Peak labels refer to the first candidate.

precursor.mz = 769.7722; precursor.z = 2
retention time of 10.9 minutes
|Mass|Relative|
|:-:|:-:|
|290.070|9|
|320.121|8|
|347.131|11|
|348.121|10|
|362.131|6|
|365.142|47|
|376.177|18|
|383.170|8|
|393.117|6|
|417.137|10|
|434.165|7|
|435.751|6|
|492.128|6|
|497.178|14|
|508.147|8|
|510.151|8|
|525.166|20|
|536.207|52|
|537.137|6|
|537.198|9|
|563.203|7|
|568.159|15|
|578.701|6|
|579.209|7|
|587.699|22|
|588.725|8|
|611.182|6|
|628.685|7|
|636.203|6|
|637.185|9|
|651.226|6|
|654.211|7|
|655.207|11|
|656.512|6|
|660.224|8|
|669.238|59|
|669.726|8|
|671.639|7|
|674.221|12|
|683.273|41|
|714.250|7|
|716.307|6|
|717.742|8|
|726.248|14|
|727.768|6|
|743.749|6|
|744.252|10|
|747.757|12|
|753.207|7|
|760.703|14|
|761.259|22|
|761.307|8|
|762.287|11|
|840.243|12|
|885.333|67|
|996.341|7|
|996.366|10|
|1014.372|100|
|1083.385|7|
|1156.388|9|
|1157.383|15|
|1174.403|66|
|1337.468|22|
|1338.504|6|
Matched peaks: 347.131 -> b3-H2O; 365.142 -> b3; 376.177 -> y3; 434.165 -> y7-H2O^2; 497.178 -> a4; 508.147 -> b4-NH3; 525.166 -> b4; 536.207 -> y4; 578.701 -> y9-H2O^2; 587.699 -> y9^2; 636.203 -> b5-H2O; 637.185 -> b5-NH3; 654.211 -> b5; 660.224 -> y10-H2O^2; 669.238 -> y10^2; 683.273 -> y5; 717.742 -> y11-NH3^2; 726.248 -> y11^2; 761.259 -> prec-NH3^2; 885.333 -> y7; 996.366 -> y8-H2O; 1014.372 -> y8; 1156.388 -> y9-H2O; 1157.383 -> y9-NH3; 1174.403 -> y9; 1337.468 -> y10
First choice: SNYC(+57.02)EDSFC(+57.02)NDK (confidence 0.99)
Elemental formula: C61H87N17O26S2
Precursor error: -9.8 ppm
Matched intensity: 68%
Bonds covered: 8 of 11
Neutral mass: 1537.530 Da
Specificity: one end was not made by the enzyme
Residues the ladder does not order: D6-S7, N10-K12

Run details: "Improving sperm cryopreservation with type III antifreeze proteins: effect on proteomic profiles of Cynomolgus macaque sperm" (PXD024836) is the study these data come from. The sample: organism: Macaca fascicularis; material: sperm. Peptides were generated by digestion with trypsin. Instrument = timsTOF Pro.